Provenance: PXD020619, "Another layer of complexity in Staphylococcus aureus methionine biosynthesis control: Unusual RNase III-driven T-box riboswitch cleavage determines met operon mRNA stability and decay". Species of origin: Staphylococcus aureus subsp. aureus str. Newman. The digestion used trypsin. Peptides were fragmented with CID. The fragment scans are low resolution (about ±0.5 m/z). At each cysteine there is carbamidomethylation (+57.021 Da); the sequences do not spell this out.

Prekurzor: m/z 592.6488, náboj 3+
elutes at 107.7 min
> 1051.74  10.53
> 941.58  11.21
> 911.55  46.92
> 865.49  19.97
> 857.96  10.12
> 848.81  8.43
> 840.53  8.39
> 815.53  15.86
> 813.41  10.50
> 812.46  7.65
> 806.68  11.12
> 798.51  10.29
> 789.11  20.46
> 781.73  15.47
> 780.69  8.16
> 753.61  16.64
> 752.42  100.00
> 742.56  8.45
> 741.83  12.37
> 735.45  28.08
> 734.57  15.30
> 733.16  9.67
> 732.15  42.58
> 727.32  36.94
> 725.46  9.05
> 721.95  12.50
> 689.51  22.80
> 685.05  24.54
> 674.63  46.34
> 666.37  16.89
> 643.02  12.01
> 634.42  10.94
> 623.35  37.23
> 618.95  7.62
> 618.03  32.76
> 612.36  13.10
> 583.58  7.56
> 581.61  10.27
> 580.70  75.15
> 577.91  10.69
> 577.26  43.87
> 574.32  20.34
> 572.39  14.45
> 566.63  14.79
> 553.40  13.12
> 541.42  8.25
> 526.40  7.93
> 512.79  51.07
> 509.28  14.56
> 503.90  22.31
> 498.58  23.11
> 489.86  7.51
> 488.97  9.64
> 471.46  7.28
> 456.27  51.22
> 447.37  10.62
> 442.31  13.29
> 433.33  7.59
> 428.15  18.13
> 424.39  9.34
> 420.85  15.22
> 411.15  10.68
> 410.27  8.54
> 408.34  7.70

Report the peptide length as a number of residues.
It contains 15 residues.

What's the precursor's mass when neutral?
1774.925 Da, where the mass equals 3 times (m/z − 1.00728).

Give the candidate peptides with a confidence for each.
VRQDILDAIENTNFK (confidence 99%)

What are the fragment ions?
y3 at 408.34, b7(2+) at 420.85, y7(2+) at 433.33, b8(2+) at 456.27, a4 at 471.46, y4 at 509.28, b9(2+) at 512.79, y9(2+) at 526.40, b10(2+) at 577.26, b5 at 612.36, y5 at 623.35, b11(2+) at 634.42, b12(2+) at 685.05, b6 at 725.46, b13(2+) at 741.83, y6 at 752.42, y6 M+1 at 753.61, b14(2+) at 815.53, b7 at 840.53, y7 at 865.49, b8 at 911.55, y9 at 1051.74